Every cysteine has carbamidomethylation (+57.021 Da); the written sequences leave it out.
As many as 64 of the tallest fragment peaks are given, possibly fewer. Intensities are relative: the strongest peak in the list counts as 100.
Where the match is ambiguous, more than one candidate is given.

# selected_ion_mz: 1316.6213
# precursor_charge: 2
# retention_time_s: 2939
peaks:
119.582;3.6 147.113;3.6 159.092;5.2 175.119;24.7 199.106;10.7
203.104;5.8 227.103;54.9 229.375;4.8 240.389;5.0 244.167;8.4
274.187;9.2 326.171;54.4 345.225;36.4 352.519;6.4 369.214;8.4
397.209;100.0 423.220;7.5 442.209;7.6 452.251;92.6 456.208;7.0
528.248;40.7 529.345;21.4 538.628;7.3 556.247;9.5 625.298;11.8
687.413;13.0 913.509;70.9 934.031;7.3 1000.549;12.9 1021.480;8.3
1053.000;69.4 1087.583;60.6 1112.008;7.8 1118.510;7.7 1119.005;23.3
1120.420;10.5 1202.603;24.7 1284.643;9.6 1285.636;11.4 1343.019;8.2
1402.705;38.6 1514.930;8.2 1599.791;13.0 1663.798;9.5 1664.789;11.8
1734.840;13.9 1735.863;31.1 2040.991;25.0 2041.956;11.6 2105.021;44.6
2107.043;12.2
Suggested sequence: PEVAMPSWANM[Oxidation]SLDSSPESAALAVR
Conf.: near certain
Competing matches: none
Chemical formula: C112H178N30O39S2
Precursor mass error: -1.1 ppm
Share of listed intensity explained: 73%
Bond coverage: 17 of 24
Protein match: 1-acylglycerol-3-phosphate O-acyltransferase PNPLA3 (PNPLA3, Q9NST1)
Neutral mass: 2631.228 Da
Order not shown by the fragments: P1-E2, S7-W8, N10-M11, S12-L13, P17-E18, S19-A20, A21-L22
Peaks accounted for:
b4: 397.209
y9: 913.509
y20++: 1053.000
y11: 1087.583
b2: 227.103
b3: 326.171
y20: 2105.021
b5: 528.248
y14: 1402.705
y3: 345.225
y20-CH4SO: 2040.991
y1: 175.119
y12: 1202.603
y5: 529.345
y17: 1734.840
y16-CH4SO: 1599.791
y7: 687.413
y10: 1000.549
y16 M+1: 1664.789
b6: 625.298
a2: 199.106
y16: 1663.798
y2: 274.187
a4: 369.214
y21++: 1118.510
int. PSWA: 442.209
int. PESAA: 456.208
Imm-W: 159.092

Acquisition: Sampled organism(s): Homo sapiens. The spectra were recorded with HCD fragmentation.